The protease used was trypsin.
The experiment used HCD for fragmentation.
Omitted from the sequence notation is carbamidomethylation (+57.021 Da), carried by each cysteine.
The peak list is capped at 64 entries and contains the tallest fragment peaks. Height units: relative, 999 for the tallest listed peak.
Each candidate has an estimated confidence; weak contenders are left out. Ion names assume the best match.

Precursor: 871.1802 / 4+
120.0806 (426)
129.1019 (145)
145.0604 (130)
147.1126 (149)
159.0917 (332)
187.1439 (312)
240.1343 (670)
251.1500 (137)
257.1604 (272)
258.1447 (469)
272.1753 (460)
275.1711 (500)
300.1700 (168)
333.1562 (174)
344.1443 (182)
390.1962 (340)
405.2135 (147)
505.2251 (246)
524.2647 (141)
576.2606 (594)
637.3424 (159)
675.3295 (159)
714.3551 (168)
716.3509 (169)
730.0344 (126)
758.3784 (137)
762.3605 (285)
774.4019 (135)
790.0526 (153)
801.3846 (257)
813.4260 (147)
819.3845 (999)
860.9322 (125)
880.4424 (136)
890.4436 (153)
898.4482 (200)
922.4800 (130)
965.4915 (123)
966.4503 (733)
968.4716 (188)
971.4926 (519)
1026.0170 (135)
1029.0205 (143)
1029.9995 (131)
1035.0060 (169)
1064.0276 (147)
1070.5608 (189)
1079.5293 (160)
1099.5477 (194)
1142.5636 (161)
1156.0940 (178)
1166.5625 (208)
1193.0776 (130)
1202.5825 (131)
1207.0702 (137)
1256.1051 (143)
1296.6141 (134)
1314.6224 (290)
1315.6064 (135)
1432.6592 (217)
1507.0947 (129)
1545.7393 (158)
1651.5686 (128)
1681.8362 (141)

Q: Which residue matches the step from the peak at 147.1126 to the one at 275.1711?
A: Taking the difference yields 128.0585, in agreement with glutamine (Q), residue mass 128.0586.

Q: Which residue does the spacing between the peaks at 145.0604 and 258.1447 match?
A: The peaks are 113.0843 apart, matching leucine or isoleucine (L/I) with residue mass 113.0841.

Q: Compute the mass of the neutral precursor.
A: That works out to 3480.692 Da: (m/z − 1.00728) × 4.

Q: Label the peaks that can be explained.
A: 147.1126 is y1 +K, 275.1711 is y2 +Q, 390.1962 is y3 +D, 505.2251 is y4 +D, 576.2606 is y5 +A, 675.3295 is y6 +V, 762.3605 is y7 +S, 819.3845 is y8 +G, 966.4503 is y9 +F, 1079.5293 is y10 +L, 1166.5625 is y11 +S, 1432.6592 is y13 +HE, 1545.7393 is y14 +L, 898.4482 is y16++ +HL, 1035.0060 is y18++ +SW, 1256.1051 is y22++, 145.0604 is b1 +(+43.01)-T, 258.1447 is b2 +I, 405.2135 is b3 +F, 801.3846 is b7, 971.4926 is b9 +AV, 1070.5608 is b10 +V, 1314.6224 is b12 +ED, 129.1019 is y1-H2O, 257.1604 is y2-H2O, 240.1343 is b2-H2O, 1296.6141 is b12-H2O, 1193.0776 is b21-H2O++, 251.1500 is int(HL), 344.1443 is int(VED), 120.0806 is imm F, 159.0917 is imm W

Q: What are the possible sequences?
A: (+43.01)-TIFTGHTAVVEDVSWHLLHESLFGSVADDQK (prob. 99%)

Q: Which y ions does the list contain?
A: y1, y2, y3, y4, y5, y6, y7, y8, y9, y10, y11, y13, y14, y16, y18 and y22.

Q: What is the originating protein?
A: Histone-binding protein RBBP4 (RBBP4, Q09028), residues 221 to 251.

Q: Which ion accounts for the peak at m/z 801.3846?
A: The peak at m/z 801.3846 belongs to b7, i.e. the first 7 residues (TIFTGHT), charge 1+.